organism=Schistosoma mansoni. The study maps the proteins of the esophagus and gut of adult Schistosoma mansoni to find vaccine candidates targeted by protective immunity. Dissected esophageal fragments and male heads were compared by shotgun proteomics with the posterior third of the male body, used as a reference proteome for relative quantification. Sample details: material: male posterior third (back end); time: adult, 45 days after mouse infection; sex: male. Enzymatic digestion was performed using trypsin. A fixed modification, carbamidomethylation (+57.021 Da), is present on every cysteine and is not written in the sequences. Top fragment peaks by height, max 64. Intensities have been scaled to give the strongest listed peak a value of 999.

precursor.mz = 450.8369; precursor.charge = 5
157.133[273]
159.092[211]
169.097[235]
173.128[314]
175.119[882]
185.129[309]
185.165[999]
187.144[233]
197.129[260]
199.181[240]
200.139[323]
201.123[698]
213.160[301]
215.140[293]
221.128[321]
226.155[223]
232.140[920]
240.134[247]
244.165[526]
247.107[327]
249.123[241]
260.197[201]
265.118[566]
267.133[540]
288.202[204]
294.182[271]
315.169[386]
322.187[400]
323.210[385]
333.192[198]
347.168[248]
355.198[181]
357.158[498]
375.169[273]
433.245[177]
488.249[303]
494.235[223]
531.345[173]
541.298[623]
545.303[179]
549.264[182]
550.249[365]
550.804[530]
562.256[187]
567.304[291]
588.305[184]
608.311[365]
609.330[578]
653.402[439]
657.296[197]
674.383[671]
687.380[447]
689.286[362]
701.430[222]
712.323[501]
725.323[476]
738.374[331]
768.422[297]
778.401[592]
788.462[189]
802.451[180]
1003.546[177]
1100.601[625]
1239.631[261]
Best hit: ITCMLSSTQKPPKPNPHWK
Match confidence: 0.90
Competing matches: none
Molecular formula: C100H160N28O27S2 | Error: +1.4 ppm | Matched intensity: 18% | Cleavages seen: 7 of 18 | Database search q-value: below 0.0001 | Source protein: Rab GTPase domain-containing protein (A0A3Q0KDD7) | Protein positions: 31-49 | Organism: Schistosoma mansoni | Residues whose order the peaks leave open: I1-T2, M4-K10, P12-K13, P14-N15, P16-H17, W18-K19
What each peak is:
157.133[273] [?]
159.092[211] [imm W]
169.097[235] [?]
173.128[314] [?]
175.119[882] [?]
185.129[309] [?]
185.165[999] [?]
187.144[233] [a2]
197.129[260] [b2-H2O]
199.181[240] [?]
200.139[323] [?]
201.123[698] [?]
213.160[301] [?]
215.140[293] [b2]
221.128[321] [?]
226.155[223] [?]
232.140[920] [?]
240.134[247] [?]
244.165[526] [?]
247.107[327] [?]
249.123[241] [?]
260.197[201] [?]
265.118[566] [?]
267.133[540] [?]
288.202[204] [?]
294.182[271] [?]
315.169[386] [?]
322.187[400] [?]
323.210[385] [?]
333.192[198] [y2]
347.168[248] [?]
355.198[181] [?]
357.158[498] [b3-H2O]
375.169[273] [b3]
433.245[177] [?]
488.249[303] [?]
494.235[223] [?]
531.345[173] [?]
541.298[623] [?]
545.303[179] [?]
549.264[182] [?]
550.249[365] [?]
550.804[530] [y9²⁺]
562.256[187] [?]
567.304[291] [y4]
588.305[184] [?]
608.311[365] [?]
609.330[578] [?]
653.402[439] [?]
657.296[197] [?]
674.383[671] [?]
687.380[447] [?]
689.286[362] [?]
701.430[222] [?]
712.323[501] [?]
725.323[476] [?]
738.374[331] [?]
768.422[297] [?]
778.401[592] [y6]
788.462[189] [?]
802.451[180] [?]
1003.546[177] [y8]
1100.601[625] [y9]
1239.631[261] [?]